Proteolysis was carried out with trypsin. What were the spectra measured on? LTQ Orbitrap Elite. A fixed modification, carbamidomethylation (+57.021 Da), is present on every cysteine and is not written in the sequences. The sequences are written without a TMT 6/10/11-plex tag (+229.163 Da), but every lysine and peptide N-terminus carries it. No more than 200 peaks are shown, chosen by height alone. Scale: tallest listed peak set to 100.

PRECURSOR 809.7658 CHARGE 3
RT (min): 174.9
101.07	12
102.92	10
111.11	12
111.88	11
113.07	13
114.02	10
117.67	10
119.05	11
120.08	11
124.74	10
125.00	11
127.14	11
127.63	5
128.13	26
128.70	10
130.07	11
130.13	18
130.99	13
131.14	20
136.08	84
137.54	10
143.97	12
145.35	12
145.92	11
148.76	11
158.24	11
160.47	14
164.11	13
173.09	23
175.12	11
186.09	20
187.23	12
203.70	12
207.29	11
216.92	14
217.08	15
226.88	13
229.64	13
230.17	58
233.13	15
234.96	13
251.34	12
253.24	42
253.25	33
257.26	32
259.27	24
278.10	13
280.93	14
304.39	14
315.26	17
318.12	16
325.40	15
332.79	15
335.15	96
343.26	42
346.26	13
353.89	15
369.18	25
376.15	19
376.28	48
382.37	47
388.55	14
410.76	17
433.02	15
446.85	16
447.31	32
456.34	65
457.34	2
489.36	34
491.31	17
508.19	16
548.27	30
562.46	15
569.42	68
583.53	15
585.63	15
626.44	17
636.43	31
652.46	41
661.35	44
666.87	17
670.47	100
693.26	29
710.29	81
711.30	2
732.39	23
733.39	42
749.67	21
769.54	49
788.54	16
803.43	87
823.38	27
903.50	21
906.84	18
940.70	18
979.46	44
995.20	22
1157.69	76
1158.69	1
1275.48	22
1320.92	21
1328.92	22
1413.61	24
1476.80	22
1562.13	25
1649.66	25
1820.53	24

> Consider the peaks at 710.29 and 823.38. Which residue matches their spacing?
The spacing of 113.09 matches leucine or isoleucine (L/I), whose residue mass is 113.08.

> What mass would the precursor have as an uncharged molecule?
By the relation M = (m/z − 1.00728) × 3, M is 2426.276 Da.

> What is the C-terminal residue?
Arginine, R.

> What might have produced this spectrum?
- LLLTVTTADYQGVIPYDCR [high, 99%]

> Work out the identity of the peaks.
imm(Q) (101.07), tag reporter (128.13), tag reporter (130.13), tag reporter (131.14), imm(Y) (136.08), y1 (175.12), y3-NH3++ (217.08), cleaved tag (230.17), a1 (315.26), y2-NH3 (318.12), y2 (335.15), b1 (343.26), int(PYD) (376.15), b2 (456.34), b2 isotope (457.34), b3 (569.42), b4-H2O (652.46), b4 (670.47), y5-NH3 (693.26), y5 (710.29), y5 isotope (711.30), b5 (769.54), y6 (823.38), y8 (979.46), b9 (1157.69), b9 isotope (1158.69)

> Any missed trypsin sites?
None present.

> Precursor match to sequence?
By calculation the m/z is 809.7646, which means an error of +1.5 ppm.